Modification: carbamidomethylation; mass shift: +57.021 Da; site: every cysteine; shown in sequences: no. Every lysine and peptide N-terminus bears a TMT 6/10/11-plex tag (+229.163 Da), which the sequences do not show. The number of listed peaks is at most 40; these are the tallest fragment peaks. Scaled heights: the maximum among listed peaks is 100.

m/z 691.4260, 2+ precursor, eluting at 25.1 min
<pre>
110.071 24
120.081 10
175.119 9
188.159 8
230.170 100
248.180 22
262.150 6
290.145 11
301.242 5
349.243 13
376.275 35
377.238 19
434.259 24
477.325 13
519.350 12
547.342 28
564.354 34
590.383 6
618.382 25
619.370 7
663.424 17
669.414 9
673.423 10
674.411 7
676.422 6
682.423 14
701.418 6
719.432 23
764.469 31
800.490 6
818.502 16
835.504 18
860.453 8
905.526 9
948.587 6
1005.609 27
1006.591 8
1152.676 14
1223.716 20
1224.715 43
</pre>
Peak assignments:
| m/z | ion |
|---|---|
| 120.08 | imm F |
| 230.17 | whole tag |
| 349.24 | a1 |
| 376.28 | y1 |
| 377.24 | b1 |
| 434.26 | b2 |
| 477.33 | y2 |
| 519.35 | a3 |
| 547.34 | b3 |
| 564.35 | y3 |
| 590.38 | a4 |
| 618.38 | b4 |
| 663.42 | y4 |
| 682.42 | p-H2O^2 |
| 701.42 | b5-H2O |
| 719.43 | b5 |
| 764.47 | y5 |
| 800.49 | b6-H2O |
| 818.50 | b6 |
| 835.50 | y6 |
| 905.53 | b7 |
| 948.59 | y7 |
| 1005.61 | y8 |
| 1006.59 | b8 |
Assignment: FGLATVSTK
ID confidence: very high
Elemental formula: C58[13C]8H110N12[15N]2O17
Precursor error: -0.6 ppm
Intensity explained: 71%
Bonds covered: 8 of 8
Observed mass: 1380.837 Da
Stretches of unproven order: none

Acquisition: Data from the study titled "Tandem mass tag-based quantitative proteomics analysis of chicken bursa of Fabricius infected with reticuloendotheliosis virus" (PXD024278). This one is from Gallus gallus. Sample details: strain: specific-pathogen-free chicken; material: bursa of Fabricius; fraction: 5. Proteins were subjected to digestion with trypsin. Spectra were recorded on Q Exactive Plus using HCD fragmentation.